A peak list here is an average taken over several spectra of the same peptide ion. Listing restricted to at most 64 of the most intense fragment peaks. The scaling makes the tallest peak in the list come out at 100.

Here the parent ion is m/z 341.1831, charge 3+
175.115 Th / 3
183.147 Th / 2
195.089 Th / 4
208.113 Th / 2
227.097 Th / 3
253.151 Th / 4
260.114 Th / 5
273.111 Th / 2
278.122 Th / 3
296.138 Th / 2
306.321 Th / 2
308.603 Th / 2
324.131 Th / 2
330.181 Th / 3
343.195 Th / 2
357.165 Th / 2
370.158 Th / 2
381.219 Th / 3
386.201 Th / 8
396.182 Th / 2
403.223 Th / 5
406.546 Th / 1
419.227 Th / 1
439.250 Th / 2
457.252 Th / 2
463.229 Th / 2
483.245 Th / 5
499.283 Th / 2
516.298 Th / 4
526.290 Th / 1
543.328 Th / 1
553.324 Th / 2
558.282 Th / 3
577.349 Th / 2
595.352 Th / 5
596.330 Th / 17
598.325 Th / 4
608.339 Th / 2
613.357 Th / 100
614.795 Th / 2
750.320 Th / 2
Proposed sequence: STLTLPSM[Oxidation]R (prob. 0.75)
Annotation: y1 175.12 | b4 403.22 | b5 516.30 | b6 613.36 | b6-H2O 595.35

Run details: Sample source (organism): Zea mays. MS/MS fragmentation: CID.